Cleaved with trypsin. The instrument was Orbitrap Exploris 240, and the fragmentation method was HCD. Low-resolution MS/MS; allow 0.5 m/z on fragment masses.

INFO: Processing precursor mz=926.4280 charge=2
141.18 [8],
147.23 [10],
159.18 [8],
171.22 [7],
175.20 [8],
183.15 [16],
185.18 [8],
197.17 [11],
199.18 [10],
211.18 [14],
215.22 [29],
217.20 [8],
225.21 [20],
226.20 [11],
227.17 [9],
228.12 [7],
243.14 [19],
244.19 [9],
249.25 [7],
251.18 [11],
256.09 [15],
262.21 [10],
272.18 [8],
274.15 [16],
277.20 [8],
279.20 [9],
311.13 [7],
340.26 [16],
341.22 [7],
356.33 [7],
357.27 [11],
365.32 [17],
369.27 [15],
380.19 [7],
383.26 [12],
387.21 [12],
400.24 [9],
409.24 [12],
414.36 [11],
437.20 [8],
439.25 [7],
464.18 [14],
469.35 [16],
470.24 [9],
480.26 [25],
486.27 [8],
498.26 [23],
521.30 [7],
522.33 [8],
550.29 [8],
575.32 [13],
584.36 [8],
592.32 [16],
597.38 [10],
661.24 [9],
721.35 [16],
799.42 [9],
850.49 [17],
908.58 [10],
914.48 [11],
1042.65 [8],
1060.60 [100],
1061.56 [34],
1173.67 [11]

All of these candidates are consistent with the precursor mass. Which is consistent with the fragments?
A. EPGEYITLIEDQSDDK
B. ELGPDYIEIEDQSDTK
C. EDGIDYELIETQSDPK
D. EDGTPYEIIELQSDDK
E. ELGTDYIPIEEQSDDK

Pick E, ELGTDYIPIEEQSDDK.

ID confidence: 99%
Annotation: y1 at 147.23, a2 at 215.22, b2-18 at 225.21, b2 at 243.14, y2 at 262.21, a3 at 272.18, b4-18 at 383.26, y4 at 464.18, b5-18 at 498.26, y5-17 at 575.32, y5 at 592.32, b6-18 at 661.24, y6 at 721.35, y7 at 850.49, y9-18 at 1042.65, y9 at 1060.60, y9 iso1 at 1061.56, y10 at 1173.67